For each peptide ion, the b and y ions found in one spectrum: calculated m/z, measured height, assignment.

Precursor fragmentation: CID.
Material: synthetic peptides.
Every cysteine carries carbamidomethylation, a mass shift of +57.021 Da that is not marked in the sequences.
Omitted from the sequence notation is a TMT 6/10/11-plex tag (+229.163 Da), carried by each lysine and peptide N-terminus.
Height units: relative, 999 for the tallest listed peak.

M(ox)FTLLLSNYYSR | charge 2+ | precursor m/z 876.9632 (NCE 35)
	377.206	296 <b1>
	425.214	74 <y3>
	524.274	148 <b2>
	588.278	148 <y4>
	625.322	185 <b3>
	688.864	74 <y11^2>
	702.321	296 <y5>
	738.406	370 <b4>
	789.353	999 <y6>
	851.490	851 <b5>
	902.437	925 <y7>
	964.574	518 <b6>
	1015.521	777 <y8>
	1051.606	222 <b7>
	1128.605	592 <y9>
	1165.649	185 <b8>
	1229.652	518 <y10>
	1328.712	74 <b9>
	1376.721	962 <y11>
	1491.776	74 <b10>
	1578.807	74 <b11>

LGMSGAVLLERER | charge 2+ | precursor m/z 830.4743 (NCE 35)
	304.162	103 <y2>
	343.254	172 <b1>
	400.276	172 <b2>
	460.263	207 <y3>
	531.316	207 <b3>
	618.348	138 <b4>
	659.351	103 <y12^2>
	675.370	138 <b5>
	678.897	241 <b11^2>
	702.389	69 <y5>
	743.418	999 <b12^2>
	746.407	207 <b6>
	815.473	172 <y6>
	845.475	276 <b7>
	914.542	34 <y7>
	958.559	276 <b8>
	985.579	69 <y8>
	1042.600	69 <y9>
	1071.643	207 <b9>
	1129.632	103 <y10>
	1200.686	448 <b10>
	1317.694	103 <y12>
	1356.787	69 <b11>
	1485.830	344 <b12>

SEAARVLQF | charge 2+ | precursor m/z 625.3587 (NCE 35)
	294.145	50 <y2>
	317.202	90 <b1>
	372.714	300 <b5^2>
	407.229	10 <y3>
	422.248	110 <b6^2>
	446.245	330 <b2>
	478.790	280 <b7^2>
	517.282	170 <b3>
	542.819	999 <b8^2>
	588.319	130 <b4>
	662.398	40 <y5>
	733.436	70 <y6>
	744.420	50 <b5>
	804.473	400 <y7>
	843.489	30 <b6>
	933.515	170 <y8>
	956.573	90 <b7>
	1084.631	20 <b8>

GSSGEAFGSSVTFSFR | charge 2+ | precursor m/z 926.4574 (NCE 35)
	287.192	50 <b1>
	322.187	40 <y2>
	374.224	160 <b2>
	409.219	90 <y3>
	461.256	150 <b3>
	518.277	170 <b4>
	556.288	120 <y4>
	647.320	999 <b5>
	657.336	270 <y5>
	718.357	689 <b6>
	756.404	110 <y6>
	783.365	10 <y15^2>
	843.436	210 <y7>
	865.425	619 <b7>
	930.468	20 <y8>
	987.489	549 <y9>
	1009.479	250 <b9>
	1096.511	310 <b10>
	1134.558	480 <y10>
	1195.579	320 <b11>
	1205.595	819 <y11>
	1296.627	170 <b12>
	1334.638	80 <y12>
	1391.659	200 <y13>
	1443.695	130 <b13>
	1478.691	190 <y14>
	1530.727	100 <b14>
	1565.723	150 <y15>
	1677.796	180 <b15>

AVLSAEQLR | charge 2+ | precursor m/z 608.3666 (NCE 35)
	175.119	90 <y1>
	273.156	170 <y4^2>
	288.203	60 <y2>
	301.207	490 <b1>
	352.190	30 <y6^2>
	400.276	649 <b2>
	408.732	20 <y7^2>
	416.262	629 <y3>
	458.267	60 <y8^2>
	513.360	559 <b3>
	545.304	190 <y4>
	600.392	470 <b4>
	616.341	140 <y5>
	671.429	619 <b5>
	703.373	639 <y6>
	800.472	999 <b6>
	816.457	879 <y7>
	915.526	729 <y8>
	928.530	689 <b7>
	1041.614	410 <b8>

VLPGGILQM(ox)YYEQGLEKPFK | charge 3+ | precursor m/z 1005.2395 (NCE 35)
	329.239	182 <b1>
	376.276	363 <y1>
	442.323	454 <b2>
	489.331	363 <y4^2>
	523.344	91 <y2>
	620.397	726 <y3>
	638.905	182 <y7^2>
	653.418	91 <b5>
	702.934	182 <y8^2>
	766.502	272 <b6>
	767.456	272 <y9^2>
	848.987	182 <y10^2>
	879.586	272 <b7>
	930.519	272 <y11^2>
	977.655	726 <y4>
	1007.645	91 <b8>
	1068.066	91 <y13^2>
	1106.697	182 <y5>
	1124.608	91 <y14^2>
	1154.681	91 <b9>
	1197.661	545 <b17^2>
	1209.661	91 <y16^2>
	1219.781	91 <y6>
	1276.803	272 <y7>
	1286.698	999 <y18^2>
	1319.721	91 <b19^2>
	1343.240	91 <y19^2>

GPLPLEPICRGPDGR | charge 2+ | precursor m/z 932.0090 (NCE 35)
	287.192	10 <b1>
	384.244	10 <b2>
	444.220	10 <y4>
	497.328	90 <b3>
	501.242	70 <y5>
	514.259	20 <y9^2>
	657.343	30 <y6>
	681.892	60 <b10^2>
	683.848	30 <y12^2>
	707.465	50 <b5>
	710.403	50 <b11^2>
	740.390	30 <y13^2>
	758.929	30 <b12^2>
	788.917	60 <y14^2>
	816.443	589 <b13^2>
	817.373	80 <y7>
	836.508	509 <b6>
	844.953	270 <b14^2>
	1027.510	190 <y9>
	1046.645	40 <b8>
	1156.553	20 <y10>
	1206.675	30 <b9>
	1362.776	90 <b10>
	1366.690	30 <y12>
	1419.798	30 <b11>
	1516.851	10 <b12>
	1576.826	10 <y14>
	1631.878	999 <b13>
	1688.899	60 <b14>

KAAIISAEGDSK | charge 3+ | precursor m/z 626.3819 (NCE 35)
	294.218	30 <b1^2>
	329.736	80 <b2^2>
	365.255	420 <b3^2>
	376.276	130 <y1>
	382.703	20 <y5^2>
	418.222	20 <y6^2>
	421.797	629 <b4^2>
	461.738	40 <y7^2>
	463.308	739 <y2>
	478.339	999 <b5^2>
	521.855	859 <b6^2>
	557.373	719 <b7^2>
	574.822	20 <y9^2>
	578.335	170 <y3>
	587.428	30 <b1>
	610.340	50 <y10^2>
	635.356	420 <y4>
	650.405	250 <b9^2>
	658.465	20 <b2>
	707.919	929 <b10^2>
	729.502	50 <b3>
	751.435	120 <b11^2>
	764.399	370 <y5>
	835.436	220 <y6>
	842.586	120 <b4>
	922.468	370 <y7>
	955.670	100 <b5>
	1035.552	120 <y8>
	1042.703	40 <b6>
	1113.740	20 <b7>
	1148.636	30 <y9>
	1219.673	10 <y10>

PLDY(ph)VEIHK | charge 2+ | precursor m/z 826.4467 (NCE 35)
	376.276	380 <y1>
	440.307	140 <b2>
	513.335	480 <y2>
	555.334	999 <b3>
	626.419	360 <y3>
	638.812	20 <b8^2>
	663.339	10 <y8^2>
	755.461	210 <y4>
	798.364	120 <b4>
	854.530	90 <y5>
	897.432	110 <b5>
	1026.475	460 <b6>
	1097.559	639 <y6>
	1139.559	430 <b7>
	1212.586	120 <y7>
	1276.618	280 <b8>
	1325.670	50 <y8>

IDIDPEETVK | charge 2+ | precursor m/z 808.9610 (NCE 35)
	343.254	40 <b1>
	376.276	90 <y1>
	458.281	230 <b2>
	475.344	20 <y2>
	571.365	60 <b3>
	576.392	70 <y3>
	686.392	999 <b4>
	705.434	60 <y4>
	912.488	40 <b6>
	931.530	899 <y6>
	1041.530	40 <b7>
	1046.557	60 <y7>
	1142.578	20 <b8>
	1159.641	110 <y8>
	1241.646	30 <b9>
	1274.668	60 <y9>

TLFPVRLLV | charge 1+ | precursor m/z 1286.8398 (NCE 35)
	444.302	270 <b2>
	500.355	70 <y4>
	591.370	999 <b3>
	599.424	10 <y5>
	688.423	180 <b4>
	696.477	200 <y6>
	787.492	270 <b5>
	843.545	220 <y7>
	943.593	559 <b6>
	956.629	170 <y8>
	1056.677	230 <b7>
	1169.761	769 <b8>